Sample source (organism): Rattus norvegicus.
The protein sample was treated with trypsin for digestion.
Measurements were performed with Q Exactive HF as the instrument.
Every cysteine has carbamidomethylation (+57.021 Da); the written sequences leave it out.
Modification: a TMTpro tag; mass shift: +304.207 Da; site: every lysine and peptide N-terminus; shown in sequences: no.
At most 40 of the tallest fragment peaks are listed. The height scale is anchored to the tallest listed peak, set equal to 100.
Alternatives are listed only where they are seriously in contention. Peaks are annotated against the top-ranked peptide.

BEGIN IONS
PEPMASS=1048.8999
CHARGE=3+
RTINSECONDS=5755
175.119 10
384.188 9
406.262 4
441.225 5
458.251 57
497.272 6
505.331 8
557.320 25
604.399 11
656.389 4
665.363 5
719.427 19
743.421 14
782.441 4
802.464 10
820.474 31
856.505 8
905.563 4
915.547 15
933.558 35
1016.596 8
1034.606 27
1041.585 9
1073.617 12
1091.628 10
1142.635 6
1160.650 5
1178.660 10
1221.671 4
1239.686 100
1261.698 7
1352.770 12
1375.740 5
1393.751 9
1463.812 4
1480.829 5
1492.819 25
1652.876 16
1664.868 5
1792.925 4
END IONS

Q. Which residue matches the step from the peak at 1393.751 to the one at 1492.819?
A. The gap is 99.068, which matches valine (V), residue mass 99.068.

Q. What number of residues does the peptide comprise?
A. Length: 27 residues.

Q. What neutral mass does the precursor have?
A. By the relation M = (m/z − 1.00728) × 3, M is 3143.678 Da.

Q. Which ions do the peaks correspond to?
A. y1 +R = 175.119; y3 +PW = 458.251; y4 +V = 557.320; y5 +V = 656.389; y6 +S = 743.421; y7 +L = 856.505; y9 +GQ = 1041.585; y10 +T = 1142.635; y11 +P = 1239.686; y12 +L = 1352.770; y13 +Q = 1480.829; y15 +GD = 1652.876; b1 +T = 406.262; b2 +V = 505.331; b3 +V = 604.399; b4 +N(deam) = 719.427; b5 +T = 820.474; b6 +I = 933.558; b7 +T = 1034.606; b8 +G = 1091.628; b9 +S = 1178.660; b11 +TN = 1393.751; b12 +V = 1492.819; b14 +GD = 1664.868; b15 +Q = 1792.925; y3-NH3 = 441.225; y11-H2O = 1221.671; y13-NH3 = 1463.812; b5-H2O = 802.464; b6-H2O = 915.547; b7-H2O = 1016.596; b8-H2O = 1073.617; b9-H2O = 1160.650; b10-H2O = 1261.698; b11-H2O = 1375.740; a6 = 905.563; int PTGQ = 384.188; int PTGQL = 497.272

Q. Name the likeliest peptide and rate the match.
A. TVVN(deam)TITGSTNVGDQLPTGQLSVVPWR
Reliability: confident

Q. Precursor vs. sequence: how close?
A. Calc. m/z 1048.9002, error -0.3 ppm.

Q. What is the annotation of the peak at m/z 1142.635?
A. The peak at m/z 1142.635 is the ion y10, which here means the last 10 residues (TGQLSVVPWR), charge 1+.

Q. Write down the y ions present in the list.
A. y1, y3, y4, y5, y6, y7, y9, y10, y11, y12, y13 and y15.

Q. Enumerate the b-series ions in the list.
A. b1, b2, b3, b4, b5, b6, b7, b8, b9, b11, b12, b14 and b15.